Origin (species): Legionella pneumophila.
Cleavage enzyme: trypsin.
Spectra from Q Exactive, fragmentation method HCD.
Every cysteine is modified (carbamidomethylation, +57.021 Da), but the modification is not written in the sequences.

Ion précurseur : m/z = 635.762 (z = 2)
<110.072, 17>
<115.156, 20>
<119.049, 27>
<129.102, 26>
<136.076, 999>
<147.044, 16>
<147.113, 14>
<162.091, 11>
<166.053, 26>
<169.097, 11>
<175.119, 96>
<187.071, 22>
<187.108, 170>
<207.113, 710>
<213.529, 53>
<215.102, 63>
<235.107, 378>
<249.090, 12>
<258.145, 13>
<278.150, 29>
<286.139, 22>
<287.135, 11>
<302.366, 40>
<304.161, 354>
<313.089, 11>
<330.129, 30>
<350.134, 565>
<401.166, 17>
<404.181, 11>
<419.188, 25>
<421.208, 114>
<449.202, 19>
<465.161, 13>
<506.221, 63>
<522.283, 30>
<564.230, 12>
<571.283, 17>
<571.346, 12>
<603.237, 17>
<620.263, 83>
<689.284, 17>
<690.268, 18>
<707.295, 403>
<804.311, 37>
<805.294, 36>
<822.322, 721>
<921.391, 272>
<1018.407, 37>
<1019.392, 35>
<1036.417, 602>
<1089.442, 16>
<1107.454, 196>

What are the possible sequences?
YADVDSNSDER
Assignment confidence: very high

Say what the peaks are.
y_1 175.119, y_2 304.161, y_3 419.188, y_4 506.221, y_5 620.263, y_6 707.295, y_7 822.322, y_8 921.391, y_9 1036.417, y_10 1107.454, b_2 235.107, b_3 350.134, b_4 449.202, b_5 564.230, y_2-NH3 287.135, y_5-NH3 603.237, y_6-H2O 689.284, y_6-NH3 690.268, y_7-H2O 804.311, y_7-NH3 805.294, y_9-H2O 1018.407, y_9-NH3 1019.392, y_10-H2O 1089.442, a_2 207.113, a_4 421.208, internal AD 187.071, internal DV-CO 187.108, internal DV 215.102, internal ADV 286.139, internal DVD 330.129, internal ADVD 401.166, imm(Y) 136.076